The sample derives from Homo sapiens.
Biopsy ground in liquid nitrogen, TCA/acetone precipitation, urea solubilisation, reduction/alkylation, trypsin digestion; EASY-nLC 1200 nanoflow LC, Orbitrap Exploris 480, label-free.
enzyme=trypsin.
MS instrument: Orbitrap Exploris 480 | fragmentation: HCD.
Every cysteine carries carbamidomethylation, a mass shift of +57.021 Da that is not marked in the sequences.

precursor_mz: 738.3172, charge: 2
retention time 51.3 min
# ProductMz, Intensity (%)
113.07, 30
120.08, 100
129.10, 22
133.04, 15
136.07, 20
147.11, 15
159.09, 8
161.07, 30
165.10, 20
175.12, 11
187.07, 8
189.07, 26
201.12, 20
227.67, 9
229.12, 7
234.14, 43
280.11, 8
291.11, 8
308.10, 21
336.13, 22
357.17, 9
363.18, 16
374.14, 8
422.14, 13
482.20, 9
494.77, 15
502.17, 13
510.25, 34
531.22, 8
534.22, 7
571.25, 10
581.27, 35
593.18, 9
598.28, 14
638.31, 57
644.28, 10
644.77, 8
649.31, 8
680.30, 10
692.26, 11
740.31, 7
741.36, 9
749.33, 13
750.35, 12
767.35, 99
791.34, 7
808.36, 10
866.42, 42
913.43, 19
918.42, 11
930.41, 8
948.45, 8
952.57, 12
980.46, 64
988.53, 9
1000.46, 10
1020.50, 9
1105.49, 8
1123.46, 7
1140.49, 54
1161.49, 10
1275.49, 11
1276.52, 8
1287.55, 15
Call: GMFCNVEGAFESK
Assignment confidence: 0.99
Next best: n/a
Modified residues: only the fixed ones
Elemental formula: C63H94N16O21S2
Mass error: -1.5 ppm
Explained intensity: 63%
Bonds covered: 10 of 12
Observed mass: 1474.620 Da
Termini: one end was not made by the enzyme
Order not fixed by the main ion series: G1-M2, G8-A9
Fragment assignments: {"120.08": "imm F", "129.10": "y1-H2O", "133.04": "imm C(cam)", "147.11": "y1", "161.07": "a2", "187.07": "internal EG", "189.07": "b2", "201.12": "internal VE-CO", "229.12": "internal VE", "234.14": "y2", "280.11": "internal FC-CO", "308.10": "internal FC", "336.13": "b3", "357.17": "internal VEGA", "363.18": "y3", "374.14": "internal CNV", "422.14": "internal FCN", "510.25": "y4", "593.18": "b5-NH3", "638.31": "y6", "644.28": "y11++", "767.35": "y7", "866.42": "y8", "980.46": "y9", "1123.46": "y10-NH3", "1140.49": "y10"}